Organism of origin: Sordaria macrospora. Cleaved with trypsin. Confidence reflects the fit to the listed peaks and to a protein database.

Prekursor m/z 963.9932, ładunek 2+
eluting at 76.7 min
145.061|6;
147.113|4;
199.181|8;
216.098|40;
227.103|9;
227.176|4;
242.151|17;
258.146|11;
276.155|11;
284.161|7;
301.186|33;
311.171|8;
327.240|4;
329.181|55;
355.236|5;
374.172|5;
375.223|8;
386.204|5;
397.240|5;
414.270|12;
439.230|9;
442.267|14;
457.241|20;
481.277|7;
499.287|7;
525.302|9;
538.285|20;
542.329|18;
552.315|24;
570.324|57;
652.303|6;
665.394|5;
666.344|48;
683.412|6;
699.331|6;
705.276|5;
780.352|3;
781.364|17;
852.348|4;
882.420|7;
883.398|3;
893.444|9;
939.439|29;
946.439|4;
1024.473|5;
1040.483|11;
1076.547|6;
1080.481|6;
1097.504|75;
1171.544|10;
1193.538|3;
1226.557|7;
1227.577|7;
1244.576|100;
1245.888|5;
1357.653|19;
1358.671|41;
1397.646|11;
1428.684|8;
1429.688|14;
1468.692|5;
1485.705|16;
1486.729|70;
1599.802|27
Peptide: SGAILGAIFGTGTN(deam)GAYVEK
How sure: 0.99
Alternatives: none found
Elemental formula: C86H135N21O29
Calculated monoisotopic mass: 1925.9735 Da
Precursor error: -0.8 ppm
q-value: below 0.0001
Source protein: glucokinase (SMACR_01265, A0A8S8ZXR2)
Residues: 426-445
Neutral mass: 1925.972 Da
Order not fixed by the main ion series: S1-G2, G15-A16
Annotation:
m/z 147.113: y1+
m/z 276.155: y2+
m/z 375.223: y3+
m/z 538.285: y4+
m/z 666.344: y6+
m/z 781.364: y7+
m/z 882.420: y8+
m/z 939.439: y9+
m/z 1040.483: y10+
m/z 1097.504: y11+
m/z 1244.576: y12+
m/z 1357.653: y13+
m/z 1428.684: y14+
m/z 1485.705: y15+
m/z 145.061: b2+
m/z 216.098: b3+
m/z 329.181: b4+
m/z 442.267: b5+
m/z 499.287: b6+
m/z 570.324: b7+
m/z 683.412: b8+
m/z 258.146: y2-H2O+
m/z 1080.481: y11-NH3+
m/z 1226.557: y12-H2O+
m/z 1468.692: y15-NH3+
m/z 311.171: b4-H2O+
m/z 481.277: b6-H2O+
m/z 552.315: b7-H2O+
m/z 665.394: b8-H2O+
m/z 301.186: a4+
m/z 414.270: a5+
m/z 542.329: a7+
m/z 199.181: internal IL-CO
m/z 227.176: internal IL
m/z 242.151: internal GAI
m/z 355.236: internal GAIL
m/z 1429.688: y14+ M+1